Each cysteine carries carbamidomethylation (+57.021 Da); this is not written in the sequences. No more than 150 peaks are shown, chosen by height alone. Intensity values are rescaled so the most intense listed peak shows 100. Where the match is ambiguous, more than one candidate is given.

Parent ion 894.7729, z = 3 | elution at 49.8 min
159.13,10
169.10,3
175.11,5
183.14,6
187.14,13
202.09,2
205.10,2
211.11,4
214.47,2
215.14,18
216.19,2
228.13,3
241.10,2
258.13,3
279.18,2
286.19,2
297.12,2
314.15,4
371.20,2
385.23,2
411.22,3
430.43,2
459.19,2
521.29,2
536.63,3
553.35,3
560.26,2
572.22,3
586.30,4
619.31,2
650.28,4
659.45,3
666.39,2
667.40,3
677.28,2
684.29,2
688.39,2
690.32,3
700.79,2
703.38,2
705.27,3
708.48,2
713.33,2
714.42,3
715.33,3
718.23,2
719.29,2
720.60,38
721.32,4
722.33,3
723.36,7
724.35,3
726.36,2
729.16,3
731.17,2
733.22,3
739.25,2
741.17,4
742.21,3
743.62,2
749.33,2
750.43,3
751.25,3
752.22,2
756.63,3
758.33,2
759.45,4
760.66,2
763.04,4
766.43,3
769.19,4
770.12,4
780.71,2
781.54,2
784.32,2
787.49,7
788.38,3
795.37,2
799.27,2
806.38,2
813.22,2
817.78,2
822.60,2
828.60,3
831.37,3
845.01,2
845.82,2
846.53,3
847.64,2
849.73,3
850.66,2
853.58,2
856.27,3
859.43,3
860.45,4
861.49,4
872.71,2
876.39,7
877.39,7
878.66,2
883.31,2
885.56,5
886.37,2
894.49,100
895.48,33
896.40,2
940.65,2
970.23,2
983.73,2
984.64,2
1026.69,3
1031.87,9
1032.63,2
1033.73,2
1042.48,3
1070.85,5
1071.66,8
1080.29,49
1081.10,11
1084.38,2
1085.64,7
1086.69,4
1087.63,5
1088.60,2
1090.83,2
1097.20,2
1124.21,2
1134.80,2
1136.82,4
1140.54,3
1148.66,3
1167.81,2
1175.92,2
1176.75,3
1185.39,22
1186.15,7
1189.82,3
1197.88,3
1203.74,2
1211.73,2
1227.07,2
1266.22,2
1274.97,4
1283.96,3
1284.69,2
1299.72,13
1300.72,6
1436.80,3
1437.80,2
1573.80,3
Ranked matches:
1) DVVPLPPFEDHHPDFSYASATGKR, probability 99%
PTMs: none | Chemical formula: C122H176N32O37 | Error: +3.5 ppm | Cleavages seen: 14 of 23 | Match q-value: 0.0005 | Neutral mass: 2681.297 Da | Order not fixed by the main ion series: D1-V2, P7-D10, Y17-A18, S19-K23
Peak annotations: y1 at 175.11, a2 at 187.14, b2 at 215.14, b3 at 314.15, b4 at 411.22, y6 at 619.31, y12^2+ at 650.28, y19^3+ at 720.60, b13^2+ at 741.17, y14^2+ at 787.49, y8 at 853.58, y9 at 940.65, y18^2+ at 1031.87, y19^2+ at 1080.29, y10 at 1087.63, y10 13C at 1088.60, y20^2+ at 1136.82, y21^2+ at 1185.39, y12 at 1299.72, y12 13C at 1300.72, y13 at 1436.80, y13 13C at 1437.80, y14 at 1573.80

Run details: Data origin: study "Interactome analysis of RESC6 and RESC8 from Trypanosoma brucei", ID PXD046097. Source organism: Trypanosoma brucei. Biotin labelling (100 µM, 20 min), mitochondrial isolation, streptavidin bead pulldown, SDS-aided on-bead precipitation and trypsin digestion; nano-LC on a 65 cm CSH C18 column, Orbitrap Fusion Lumos, DDA with HCD and ion trap MS2. Sample details: strain: procyclic form 29-13; material: mitochondrial extract; extract: streptavidin pulldown of biotinylated proteins; genotype: RESC6-TurboID, RESC14 RNAi. The sample was digested using trypsin. The spectra come from Orbitrap Fusion Lumos, and fragmentation was by HCD. MS2 resolution: low (0.5 m/z tolerance).